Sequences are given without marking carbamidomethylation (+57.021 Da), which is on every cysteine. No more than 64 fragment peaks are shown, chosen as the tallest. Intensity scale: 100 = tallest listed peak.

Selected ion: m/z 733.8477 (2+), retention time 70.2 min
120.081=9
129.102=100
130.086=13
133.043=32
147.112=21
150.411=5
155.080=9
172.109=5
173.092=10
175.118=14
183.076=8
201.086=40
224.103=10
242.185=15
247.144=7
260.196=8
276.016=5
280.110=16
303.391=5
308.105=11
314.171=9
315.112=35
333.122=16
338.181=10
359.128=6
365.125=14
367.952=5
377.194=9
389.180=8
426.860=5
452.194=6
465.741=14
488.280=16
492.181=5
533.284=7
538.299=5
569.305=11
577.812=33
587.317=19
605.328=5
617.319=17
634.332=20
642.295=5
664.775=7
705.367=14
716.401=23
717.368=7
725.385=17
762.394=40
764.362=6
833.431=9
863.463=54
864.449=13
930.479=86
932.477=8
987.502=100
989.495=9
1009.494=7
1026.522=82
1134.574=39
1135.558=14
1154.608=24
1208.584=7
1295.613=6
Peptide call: ATCFGPAGATGVMAR, probability 0.99
Formula: C61H99N19O19S2; Mass error: +0.2 ppm; Explained intensity: 40%; Bonds covered: 11 of 14; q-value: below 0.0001; From protein: Probable cytosol aminopeptidase (pepA, A0ABN3ZFQ5); Protein positions: 469-483; Measured neutral mass: 1465.681 Da
What each peak is: y1 (175.118), y3 (377.194), y5 (533.284), y6 (634.332), y7 (705.367), y8 (762.394), y9 (833.431), y10 (930.479), y10^2+ (465.741), y11 (987.502), y12 (1134.574), b2 (173.092), b3 (333.122), b2-18 (155.080), b3-18 (315.112), int CFG (365.125), imm(F) (120.081), imm(C(cam)) (133.043)
Likely also present: EAIKYFVENNIK/2 at m/z 734.40, with y1 (147.112), b2 (201.086), y2 (260.196), b3 (314.171), y4 (488.280), b5 (605.328), y5 (617.319), y7 (863.463), y8 (1026.522), b10 (1208.584)

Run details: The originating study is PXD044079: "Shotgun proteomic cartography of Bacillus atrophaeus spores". In terms of species, the sample is from Bacillus atrophaeus ATCC 9372. The enzyme used for digestion was trypsin. Spectra from Q Exactive HF.